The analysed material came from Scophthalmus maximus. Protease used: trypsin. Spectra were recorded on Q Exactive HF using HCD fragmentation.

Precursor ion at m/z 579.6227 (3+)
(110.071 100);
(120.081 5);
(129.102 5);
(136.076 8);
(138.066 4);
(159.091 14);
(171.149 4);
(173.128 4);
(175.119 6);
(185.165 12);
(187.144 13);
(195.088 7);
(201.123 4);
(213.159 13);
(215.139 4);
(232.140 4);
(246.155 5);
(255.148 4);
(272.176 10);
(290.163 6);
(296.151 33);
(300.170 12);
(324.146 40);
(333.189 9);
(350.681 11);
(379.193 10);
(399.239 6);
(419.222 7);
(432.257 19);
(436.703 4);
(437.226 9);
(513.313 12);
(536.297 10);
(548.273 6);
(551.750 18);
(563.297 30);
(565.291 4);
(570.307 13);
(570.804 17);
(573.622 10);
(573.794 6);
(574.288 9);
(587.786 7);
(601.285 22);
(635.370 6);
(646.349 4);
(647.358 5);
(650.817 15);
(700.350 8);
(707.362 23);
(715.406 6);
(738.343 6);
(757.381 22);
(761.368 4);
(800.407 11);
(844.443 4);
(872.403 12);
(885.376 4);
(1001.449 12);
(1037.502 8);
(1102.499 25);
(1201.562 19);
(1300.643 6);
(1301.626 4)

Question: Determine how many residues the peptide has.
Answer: The peptide is 15 residues long.

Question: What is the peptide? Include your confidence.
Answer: HWLVVTEDGHMVTGR, probability 99%

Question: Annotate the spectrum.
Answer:
Imm-H: 110.07
Imm-W: 159.09
internal-VT-CO: 173.13
y1: 175.12
internal-LV-CO: 185.17
internal-GH: 195.09
internal-VT: 201.12
internal-LV: 213.16
y2: 232.14
internal-WL-CO: 272.18
a2: 296.15
internal-WL: 300.17
b2: 324.15
y3: 333.19
y6++: 350.68
y7++: 379.19
internal-WLV: 399.24
b3-H2O: 419.22
y4: 432.26
y8++: 436.70
b3: 437.23
b4: 536.30
y10++: 551.75
y5: 563.30
precursor-H2O+++: 573.62
b10++: 587.79
y11++: 601.29
b5: 635.37
y12++: 650.82
y6: 700.35
y13++: 707.36
y7: 757.38
y14++: 800.41
y8: 872.40
y9: 1001.45
b9: 1037.50
y10: 1102.50
y11: 1201.56
y12: 1300.64

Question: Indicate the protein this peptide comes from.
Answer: MOSC domain-containing protein (A0A8D3DW71), residues 111 to 125; number of other genes with the same peptide: 5.

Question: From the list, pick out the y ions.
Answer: y1, y2, y3, y4, y5, y6, y7, y8, y9, y10, y11, y12, y13 and y14.

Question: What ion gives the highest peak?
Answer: m/z 110.071, ion Imm-H, the immonium ion of histidine.